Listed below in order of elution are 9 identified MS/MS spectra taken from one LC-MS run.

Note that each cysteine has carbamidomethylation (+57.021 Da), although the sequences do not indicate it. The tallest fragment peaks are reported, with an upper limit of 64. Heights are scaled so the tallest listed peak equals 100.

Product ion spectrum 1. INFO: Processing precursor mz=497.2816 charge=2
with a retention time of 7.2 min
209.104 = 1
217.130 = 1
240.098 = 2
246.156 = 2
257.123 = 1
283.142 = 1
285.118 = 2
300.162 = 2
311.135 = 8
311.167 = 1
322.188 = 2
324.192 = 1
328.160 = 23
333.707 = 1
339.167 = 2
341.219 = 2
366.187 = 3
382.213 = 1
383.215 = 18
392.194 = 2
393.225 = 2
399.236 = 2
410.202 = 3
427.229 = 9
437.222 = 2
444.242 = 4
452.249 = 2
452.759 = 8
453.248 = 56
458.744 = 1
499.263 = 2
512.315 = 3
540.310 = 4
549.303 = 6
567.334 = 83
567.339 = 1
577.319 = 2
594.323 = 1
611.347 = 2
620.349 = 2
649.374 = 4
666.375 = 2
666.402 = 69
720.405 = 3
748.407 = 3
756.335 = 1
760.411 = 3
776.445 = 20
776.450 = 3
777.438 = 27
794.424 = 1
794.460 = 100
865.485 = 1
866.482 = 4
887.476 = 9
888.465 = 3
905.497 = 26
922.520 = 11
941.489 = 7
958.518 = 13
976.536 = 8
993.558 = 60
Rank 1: AQQVLAHAR (prob. 0.99)
Fragment assignments:
209.104 = 1 AH internal
217.130 = 1 unknown
240.098 = 2 unknown
246.156 = 2 y2+
257.123 = 1 QQ internal
283.142 = 1 unknown
285.118 = 2 unknown
300.162 = 2 a3+
311.135 = 8 b3-NH3+
311.167 = 1 unknown
322.188 = 2 LAH internal
324.192 = 1 unknown
328.160 = 23 b3+
333.707 = 1 y6++
339.167 = 2 unknown
341.219 = 2 QVL internal
366.187 = 3 y3-NH3+
382.213 = 1 unknown
383.215 = 18 y3+
392.194 = 2 unknown
393.225 = 2 LAHA internal
399.236 = 2 a4+
410.202 = 3 b4-NH3+
427.229 = 9 b4+
437.222 = 2 y4-NH3+
444.242 = 4 unknown
452.249 = 2 unknown
452.759 = 8 unknown
453.248 = 56 y8-NH3++
458.744 = 1 unknown
499.263 = 2 unknown
512.315 = 3 a5+
540.310 = 4 b5+
549.303 = 6 unknown
567.334 = 83 y5+
567.339 = 1 unknown
577.319 = 2 unknown
594.323 = 1 b6-NH3+
611.347 = 2 b6+
620.349 = 2 unknown
649.374 = 4 y6-NH3+
666.375 = 2 unknown
666.402 = 69 y6+
720.405 = 3 unknown
748.407 = 3 b7+
756.335 = 1 unknown
760.411 = 3 unknown
776.445 = 20 unknown
776.450 = 3 unknown
777.438 = 27 y7-NH3+
794.424 = 1 unknown
794.460 = 100 y7+
865.485 = 1 unknown
866.482 = 4 unknown
887.476 = 9 unknown
888.465 = 3 unknown
905.497 = 26 y8-NH3+
922.520 = 11 y8+
941.489 = 7 unknown
958.518 = 13 unknown
976.536 = 8 unknown
993.558 = 60 prec+

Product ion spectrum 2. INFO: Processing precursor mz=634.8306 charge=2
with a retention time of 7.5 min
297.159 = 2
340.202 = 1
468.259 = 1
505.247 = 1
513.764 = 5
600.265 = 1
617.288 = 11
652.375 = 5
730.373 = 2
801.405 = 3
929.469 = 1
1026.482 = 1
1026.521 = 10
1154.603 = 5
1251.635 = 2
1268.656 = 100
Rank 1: GGKPQAIPESER (prob. 0.99)
Fragment assignments:
297.159 = 2 unknown
340.202 = 1 b4+
468.259 = 1 b5+
505.247 = 1 y9-NH3++
513.764 = 5 y9++
600.265 = 1 y5-NH3+
617.288 = 11 y5+
652.375 = 5 b7+
730.373 = 2 y6+
801.405 = 3 y7+
929.469 = 1 y8+
1026.482 = 1 unknown
1026.521 = 10 y9+
1154.603 = 5 y10+
1251.635 = 2 unknown
1268.656 = 100 prec+

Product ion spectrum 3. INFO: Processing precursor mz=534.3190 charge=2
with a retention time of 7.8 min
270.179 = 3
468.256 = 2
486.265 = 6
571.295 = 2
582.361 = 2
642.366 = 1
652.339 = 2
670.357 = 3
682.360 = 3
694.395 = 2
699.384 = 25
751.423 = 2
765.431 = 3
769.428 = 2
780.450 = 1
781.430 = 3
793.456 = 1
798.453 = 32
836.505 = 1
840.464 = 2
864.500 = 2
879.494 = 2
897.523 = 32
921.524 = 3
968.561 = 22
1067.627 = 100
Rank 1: VAVVGRPNAGK (prob. 0.99)
Fragment assignments:
270.179 = 3 b3+
468.256 = 2 unknown
486.265 = 6 y5+
571.295 = 2 unknown
582.361 = 2 b6+
642.366 = 1 y6+
652.339 = 2 unknown
670.357 = 3 unknown
682.360 = 3 y7-NH3+
694.395 = 2 unknown
699.384 = 25 y7+
751.423 = 2 unknown
765.431 = 3 unknown
769.428 = 2 unknown
780.450 = 1 unknown
781.430 = 3 y8-NH3+
793.456 = 1 b8+
798.453 = 32 y8+
836.505 = 1 a9+
840.464 = 2 unknown
864.500 = 2 b9+
879.494 = 2 unknown
897.523 = 32 y9+
921.524 = 3 b10+
968.561 = 22 y10+
1067.627 = 100 prec+

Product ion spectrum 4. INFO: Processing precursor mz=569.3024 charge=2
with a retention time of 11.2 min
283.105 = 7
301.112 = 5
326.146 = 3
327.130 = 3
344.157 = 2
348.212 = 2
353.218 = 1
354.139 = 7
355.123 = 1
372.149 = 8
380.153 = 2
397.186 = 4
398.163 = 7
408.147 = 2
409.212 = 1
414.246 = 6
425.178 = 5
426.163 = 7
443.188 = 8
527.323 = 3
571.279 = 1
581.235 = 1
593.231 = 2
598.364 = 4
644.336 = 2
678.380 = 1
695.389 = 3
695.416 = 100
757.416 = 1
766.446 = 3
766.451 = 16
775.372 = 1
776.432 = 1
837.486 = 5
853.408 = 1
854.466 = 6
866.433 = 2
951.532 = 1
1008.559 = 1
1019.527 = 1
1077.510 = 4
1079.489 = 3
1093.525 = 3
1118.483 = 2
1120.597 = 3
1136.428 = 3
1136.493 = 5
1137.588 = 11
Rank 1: EGNAAPAIAAPR (prob. 0.99)
Fragment assignments:
283.105 = 7 b3-H2O+
301.112 = 5 b3+
326.146 = 3 unknown
327.130 = 3 unknown
344.157 = 2 a4+
348.212 = 2 y7++
353.218 = 1 APAI internal
354.139 = 7 b4-H2O+
355.123 = 1 b4-NH3+
372.149 = 8 b4+
380.153 = 2 unknown
397.186 = 4 unknown
398.163 = 7 unknown
408.147 = 2 unknown
409.212 = 1 unknown
414.246 = 6 y4+
425.178 = 5 b5-H2O+
426.163 = 7 b5-NH3+
443.188 = 8 b5+
527.323 = 3 y5+
571.279 = 1 unknown
581.235 = 1 unknown
593.231 = 2 unknown
598.364 = 4 y6+
644.336 = 2 unknown
678.380 = 1 unknown
695.389 = 3 unknown
695.416 = 100 y7+
757.416 = 1 unknown
766.446 = 3 unknown
766.451 = 16 y8+
775.372 = 1 unknown
776.432 = 1 unknown
837.486 = 5 y9+
853.408 = 1 unknown
854.466 = 6 unknown
866.433 = 2 b10+
951.532 = 1 y10+
1008.559 = 1 y11+
1019.527 = 1 unknown
1077.510 = 4 unknown
1079.489 = 3 unknown
1093.525 = 3 unknown
1118.483 = 2 unknown
1120.597 = 3 unknown
1136.428 = 3 unknown
1136.493 = 5 unknown
1137.588 = 11 prec+

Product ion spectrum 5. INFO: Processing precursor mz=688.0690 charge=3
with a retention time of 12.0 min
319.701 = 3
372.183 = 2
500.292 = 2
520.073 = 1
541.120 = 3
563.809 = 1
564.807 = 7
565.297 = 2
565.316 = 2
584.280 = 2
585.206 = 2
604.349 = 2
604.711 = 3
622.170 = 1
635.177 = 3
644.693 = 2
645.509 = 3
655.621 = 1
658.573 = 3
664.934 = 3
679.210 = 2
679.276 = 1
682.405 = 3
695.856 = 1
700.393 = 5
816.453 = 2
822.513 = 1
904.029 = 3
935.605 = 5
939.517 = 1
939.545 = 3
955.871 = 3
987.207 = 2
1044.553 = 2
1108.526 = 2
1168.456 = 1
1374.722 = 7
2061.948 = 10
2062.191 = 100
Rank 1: LAAVTRPLLPSKDPAQEKK (prob. 0.90)
Fragment assignments:
319.701 = 3 unknown
372.183 = 2 unknown
500.292 = 2 unknown
520.073 = 1 unknown
541.120 = 3 unknown
563.809 = 1 unknown
564.807 = 7 unknown
565.297 = 2 unknown
565.316 = 2 unknown
584.280 = 2 unknown
585.206 = 2 unknown
604.349 = 2 unknown
604.711 = 3 unknown
622.170 = 1 unknown
635.177 = 3 unknown
644.693 = 2 unknown
645.509 = 3 unknown
655.621 = 1 unknown
658.573 = 3 unknown
664.934 = 3 unknown
679.210 = 2 unknown
679.276 = 1 unknown
682.405 = 3 prec-NH3+++
695.856 = 1 unknown
700.393 = 5 y6+
816.453 = 2 unknown
822.513 = 1 b8+
904.029 = 3 y16++
935.605 = 5 b9+
939.517 = 1 unknown
939.545 = 3 y17++
955.871 = 3 unknown
987.207 = 2 unknown
1044.553 = 2 unknown
1108.526 = 2 unknown
1168.456 = 1 unknown
1374.722 = 7 unknown
2061.948 = 10 unknown
2062.191 = 100 prec+

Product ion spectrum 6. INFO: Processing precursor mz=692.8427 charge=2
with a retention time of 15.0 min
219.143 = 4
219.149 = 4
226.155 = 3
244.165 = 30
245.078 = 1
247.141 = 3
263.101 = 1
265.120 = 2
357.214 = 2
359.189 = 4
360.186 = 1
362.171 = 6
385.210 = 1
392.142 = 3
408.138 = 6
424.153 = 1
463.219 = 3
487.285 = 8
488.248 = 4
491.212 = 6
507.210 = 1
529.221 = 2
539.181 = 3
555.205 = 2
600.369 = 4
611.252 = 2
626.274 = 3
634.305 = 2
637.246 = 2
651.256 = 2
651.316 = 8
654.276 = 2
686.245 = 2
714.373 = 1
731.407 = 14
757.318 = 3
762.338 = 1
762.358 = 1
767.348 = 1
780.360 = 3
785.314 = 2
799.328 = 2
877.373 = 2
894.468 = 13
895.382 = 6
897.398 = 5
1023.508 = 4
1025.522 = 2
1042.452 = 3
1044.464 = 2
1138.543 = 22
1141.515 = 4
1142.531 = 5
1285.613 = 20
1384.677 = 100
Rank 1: VFDEYMLKDPK (prob. 0.99)
Fragment assignments:
219.143 = 4 unknown
219.149 = 4 a2+
226.155 = 3 y2-H2O+
244.165 = 30 y2+
245.078 = 1 DE internal
247.141 = 3 b2+
263.101 = 1 FD internal
265.120 = 2 unknown
357.214 = 2 LKD internal
359.189 = 4 y3+
360.186 = 1 unknown
362.171 = 6 b3+
385.210 = 1 unknown
392.142 = 3 FDE internal
408.138 = 6 DEY internal
424.153 = 1 EYM internal
463.219 = 3 a4+
487.285 = 8 y4+
488.248 = 4 MLKD internal
491.212 = 6 b4+
507.210 = 1 unknown
529.221 = 2 unknown
539.181 = 3 DEYM internal
555.205 = 2 FDEY internal
600.369 = 4 y5+
611.252 = 2 unknown
626.274 = 3 unknown
634.305 = 2 y10-H2O++
637.246 = 2 unknown
651.256 = 2 unknown
651.316 = 8 unknown
654.276 = 2 b5+
686.245 = 2 unknown
714.373 = 1 y6-NH3+
731.407 = 14 y6+
757.318 = 3 a6+
762.338 = 1 unknown
762.358 = 1 unknown
767.348 = 1 unknown
780.360 = 3 unknown
785.314 = 2 b6+
799.328 = 2 unknown
877.373 = 2 unknown
894.468 = 13 y7+
895.382 = 6 unknown
897.398 = 5 unknown
1023.508 = 4 y8+
1025.522 = 2 unknown
1042.452 = 3 unknown
1044.464 = 2 unknown
1138.543 = 22 y9+
1141.515 = 4 b9+
1142.531 = 5 unknown
1285.613 = 20 y10+
1384.677 = 100 prec+

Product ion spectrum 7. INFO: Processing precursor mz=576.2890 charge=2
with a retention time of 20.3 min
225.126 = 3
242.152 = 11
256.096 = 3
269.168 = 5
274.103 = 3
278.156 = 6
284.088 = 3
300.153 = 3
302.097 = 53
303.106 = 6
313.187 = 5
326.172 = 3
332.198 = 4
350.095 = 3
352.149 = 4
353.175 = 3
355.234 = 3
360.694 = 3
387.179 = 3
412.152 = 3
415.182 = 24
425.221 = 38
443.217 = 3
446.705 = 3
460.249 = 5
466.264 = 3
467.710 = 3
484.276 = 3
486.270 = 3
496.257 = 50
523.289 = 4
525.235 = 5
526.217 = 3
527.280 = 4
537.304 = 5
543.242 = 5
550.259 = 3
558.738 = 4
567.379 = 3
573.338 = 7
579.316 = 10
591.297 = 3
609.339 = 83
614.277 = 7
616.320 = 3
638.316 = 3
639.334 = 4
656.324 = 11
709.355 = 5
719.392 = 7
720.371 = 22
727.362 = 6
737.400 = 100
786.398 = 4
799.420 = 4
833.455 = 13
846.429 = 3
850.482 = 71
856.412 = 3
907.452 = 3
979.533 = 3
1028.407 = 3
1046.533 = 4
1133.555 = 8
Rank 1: DGELQLAFMK (prob. 0.99)
Fragment assignments:
225.126 = 3 unknown
242.152 = 11 LQ internal
256.096 = 3 unknown
269.168 = 5 unknown
274.103 = 3 a3+
278.156 = 6 y2+
284.088 = 3 b3-H2O+
300.153 = 3 GEL internal
302.097 = 53 b3+
303.106 = 6 unknown
313.187 = 5 QLA internal
326.172 = 3 unknown
332.198 = 4 LAF internal
350.095 = 3 unknown
352.149 = 4 unknown
353.175 = 3 unknown
355.234 = 3 LQL internal
360.694 = 3 y6-NH3++
387.179 = 3 unknown
412.152 = 3 unknown
415.182 = 24 b4+
425.221 = 38 y3+
443.217 = 3 unknown
446.705 = 3 unknown
460.249 = 5 unknown
466.264 = 3 unknown
467.710 = 3 unknown
484.276 = 3 ELQL internal
486.270 = 3 unknown
496.257 = 50 y4+
523.289 = 4 unknown
525.235 = 5 b5-H2O+
526.217 = 3 b5-NH3+
527.280 = 4 unknown
537.304 = 5 unknown
543.242 = 5 b5+
550.259 = 3 unknown
558.738 = 4 unknown
567.379 = 3 unknown
573.338 = 7 unknown
579.316 = 10 unknown
591.297 = 3 unknown
609.339 = 83 y5+
614.277 = 7 unknown
616.320 = 3 unknown
638.316 = 3 b6-H2O+
639.334 = 4 unknown
656.324 = 11 b6+
709.355 = 5 b7-H2O+
719.392 = 7 unknown
720.371 = 22 y6-NH3+
727.362 = 6 b7+
737.400 = 100 y6+
786.398 = 4 unknown
799.420 = 4 unknown
833.455 = 13 y7-NH3+
846.429 = 3 unknown
850.482 = 71 y7+
856.412 = 3 b8-H2O+
907.452 = 3 unknown
979.533 = 3 y8+
1028.407 = 3 unknown
1046.533 = 4 unknown
1133.555 = 8 unknown

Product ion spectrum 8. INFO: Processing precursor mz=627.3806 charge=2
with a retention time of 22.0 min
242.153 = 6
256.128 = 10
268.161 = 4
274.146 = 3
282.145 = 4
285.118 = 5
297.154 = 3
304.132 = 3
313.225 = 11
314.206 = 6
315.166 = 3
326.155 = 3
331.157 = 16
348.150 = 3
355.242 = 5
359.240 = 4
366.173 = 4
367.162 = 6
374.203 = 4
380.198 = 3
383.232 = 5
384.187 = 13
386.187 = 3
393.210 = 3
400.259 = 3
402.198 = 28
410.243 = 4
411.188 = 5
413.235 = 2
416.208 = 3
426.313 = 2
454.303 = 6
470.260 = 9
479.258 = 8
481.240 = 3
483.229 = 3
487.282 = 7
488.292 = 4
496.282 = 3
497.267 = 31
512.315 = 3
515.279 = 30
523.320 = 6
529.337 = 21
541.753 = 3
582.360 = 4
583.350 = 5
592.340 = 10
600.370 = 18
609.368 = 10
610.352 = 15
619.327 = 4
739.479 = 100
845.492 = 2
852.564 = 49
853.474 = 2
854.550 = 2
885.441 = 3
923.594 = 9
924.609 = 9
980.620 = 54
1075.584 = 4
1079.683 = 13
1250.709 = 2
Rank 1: SSVGALLPGIAIR (prob. 0.99)
Fragment assignments:
242.153 = 6 unknown
256.128 = 10 b3-H2O+
268.161 = 4 unknown
274.146 = 3 unknown
282.145 = 4 unknown
285.118 = 5 unknown
297.154 = 3 unknown
304.132 = 3 unknown
313.225 = 11 unknown
314.206 = 6 unknown
315.166 = 3 SVGA internal
326.155 = 3 unknown
331.157 = 16 b4+
348.150 = 3 unknown
355.242 = 5 unknown
359.240 = 4 y3+
366.173 = 4 unknown
367.162 = 6 unknown
374.203 = 4 a5+
380.198 = 3 unknown
383.232 = 5 unknown
384.187 = 13 b5-H2O+
386.187 = 3 unknown
393.210 = 3 unknown
400.259 = 3 unknown
402.198 = 28 b5+
410.243 = 4 unknown
411.188 = 5 unknown
413.235 = 2 unknown
416.208 = 3 unknown
426.313 = 2 unknown
454.303 = 6 unknown
470.260 = 9 unknown
479.258 = 8 unknown
481.240 = 3 unknown
483.229 = 3 unknown
487.282 = 7 a6+
488.292 = 4 unknown
496.282 = 3 unknown
497.267 = 31 b6-H2O+
512.315 = 3 y5-NH3+
515.279 = 30 b6+
523.320 = 6 unknown
529.337 = 21 y5+
541.753 = 3 unknown
582.360 = 4 unknown
583.350 = 5 unknown
592.340 = 10 unknown
600.370 = 18 unknown
609.368 = 10 y6-NH3+
610.352 = 15 b7-H2O+
619.327 = 4 unknown
739.479 = 100 y7+
845.492 = 2 unknown
852.564 = 49 y8+
853.474 = 2 unknown
854.550 = 2 unknown
885.441 = 3 unknown
923.594 = 9 y9+
924.609 = 9 unknown
980.620 = 54 y10+
1075.584 = 4 unknown
1079.683 = 13 y11+
1250.709 = 2 unknown

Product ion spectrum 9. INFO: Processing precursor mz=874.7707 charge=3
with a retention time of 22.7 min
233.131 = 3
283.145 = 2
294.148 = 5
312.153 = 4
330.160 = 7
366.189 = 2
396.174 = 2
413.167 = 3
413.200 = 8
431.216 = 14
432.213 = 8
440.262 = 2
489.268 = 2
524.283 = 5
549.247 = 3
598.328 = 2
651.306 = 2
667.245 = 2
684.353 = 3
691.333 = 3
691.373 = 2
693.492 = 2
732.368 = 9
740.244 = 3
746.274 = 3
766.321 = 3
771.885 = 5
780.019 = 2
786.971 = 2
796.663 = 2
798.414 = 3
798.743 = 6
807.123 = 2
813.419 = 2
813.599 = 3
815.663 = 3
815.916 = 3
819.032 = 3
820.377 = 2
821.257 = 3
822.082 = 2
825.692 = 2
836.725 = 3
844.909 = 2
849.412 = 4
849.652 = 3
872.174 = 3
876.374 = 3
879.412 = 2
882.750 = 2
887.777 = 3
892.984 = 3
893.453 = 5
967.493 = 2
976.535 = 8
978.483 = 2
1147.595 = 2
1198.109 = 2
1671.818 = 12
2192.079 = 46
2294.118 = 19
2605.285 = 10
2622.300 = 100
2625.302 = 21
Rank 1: ETVTPYFIEYFGQAPTHVAAAPGR (prob. 0.90)
Fragment assignments:
233.131 = 3 unknown
283.145 = 2 unknown
294.148 = 5 unknown
312.153 = 4 b3-H2O+
330.160 = 7 b3+
366.189 = 2 unknown
396.174 = 2 unknown
413.167 = 3 unknown
413.200 = 8 b4-H2O+
431.216 = 14 b4+
432.213 = 8 unknown
440.262 = 2 unknown
489.268 = 2 unknown
524.283 = 5 y11++
549.247 = 3 unknown
598.328 = 2 unknown
651.306 = 2 unknown
667.245 = 2 unknown
684.353 = 3 unknown
691.333 = 3 b6+
691.373 = 2 unknown
693.492 = 2 unknown
732.368 = 9 unknown
740.244 = 3 unknown
746.274 = 3 unknown
766.321 = 3 unknown
771.885 = 5 y15++
780.019 = 2 unknown
786.971 = 2 unknown
796.663 = 2 unknown
798.414 = 3 unknown
798.743 = 6 unknown
807.123 = 2 unknown
813.419 = 2 unknown
813.599 = 3 unknown
815.663 = 3 unknown
815.916 = 3 unknown
819.032 = 3 unknown
820.377 = 2 b7-H2O+
821.257 = 3 unknown
822.082 = 2 unknown
825.692 = 2 unknown
836.725 = 3 unknown
844.909 = 2 unknown
849.412 = 4 unknown
849.652 = 3 unknown
872.174 = 3 unknown
876.374 = 3 unknown
879.412 = 2 unknown
882.750 = 2 unknown
887.777 = 3 unknown
892.984 = 3 unknown
893.453 = 5 unknown
967.493 = 2 unknown
976.535 = 8 y10+
978.483 = 2 unknown
1147.595 = 2 unknown
1198.109 = 2 unknown
1671.818 = 12 y16+
2192.079 = 46 y20+
2294.118 = 19 b21+
2605.285 = 10 unknown
2622.300 = 100 prec+
2625.302 = 21 unknown

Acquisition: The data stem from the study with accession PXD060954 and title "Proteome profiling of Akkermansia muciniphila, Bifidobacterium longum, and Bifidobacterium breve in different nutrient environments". The sample comes from Akkermansia muciniphila ATCC BAA-835. The sample: strain: ATCC BAA-835; treatment: monoculture; medium: BHI base medium; material: cell pellet; time: 24 h. Proteins were digested with trypsin. The mass spectrometer used for acquisition was timsTOF Pro.